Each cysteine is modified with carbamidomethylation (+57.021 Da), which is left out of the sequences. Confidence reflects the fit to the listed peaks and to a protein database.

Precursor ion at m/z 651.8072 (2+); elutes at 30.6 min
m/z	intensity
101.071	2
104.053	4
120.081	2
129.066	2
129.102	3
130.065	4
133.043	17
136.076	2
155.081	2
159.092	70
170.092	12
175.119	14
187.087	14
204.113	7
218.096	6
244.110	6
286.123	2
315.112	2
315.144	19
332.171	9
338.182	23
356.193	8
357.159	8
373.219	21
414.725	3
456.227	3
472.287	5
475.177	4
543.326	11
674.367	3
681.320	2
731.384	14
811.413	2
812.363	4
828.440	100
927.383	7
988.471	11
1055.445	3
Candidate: AGWCPGMAVPTR
Confidence in the match: 99%
Calculated monoisotopic mass: 1301.6009 Da
Explained intensity: 78%
Cleavages seen: 9 of 11
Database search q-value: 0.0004
Measured neutral mass: 1301.600 Da
Order taken from the database: A1-G2, P10-T11
Interpreted peaks:
101.071	2	a2
104.053	4	Imm-M
120.081	2	?
129.066	2	b2
129.102	3	?
130.065	4	?
133.043	17	Imm-C(cam)
136.076	2	?
155.081	2	int(PG)
159.092	70	Imm-W
170.092	12	?
175.119	14	y1
187.087	14	?
204.113	7	?
218.096	6	?
244.110	6	int(GW)
286.123	2	int(PGM)
315.112	2	int(CPG)
315.144	19	b3
332.171	9	?
338.182	23	?
356.193	8	y3-NH3
357.159	8	int(PGMA)
373.219	21	y3
414.725	3	y8++
456.227	3	int(PGMAV)
472.287	5	y4
475.177	4	b4
543.326	11	y5
674.367	3	y6
681.320	2	?
731.384	14	y7
811.413	2	y8-NH3
812.363	4	?
828.440	100	y8
927.383	7	?
988.471	11	y9
1055.445	3	?
Probably co-isolated: NMQDMVEDYR [z=2] - y2 338.182, y5 681.320, y6 812.363, y7 927.383, y8 1055.445

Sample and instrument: enzyme=trypsin. What were the spectra measured on? Q Exactive.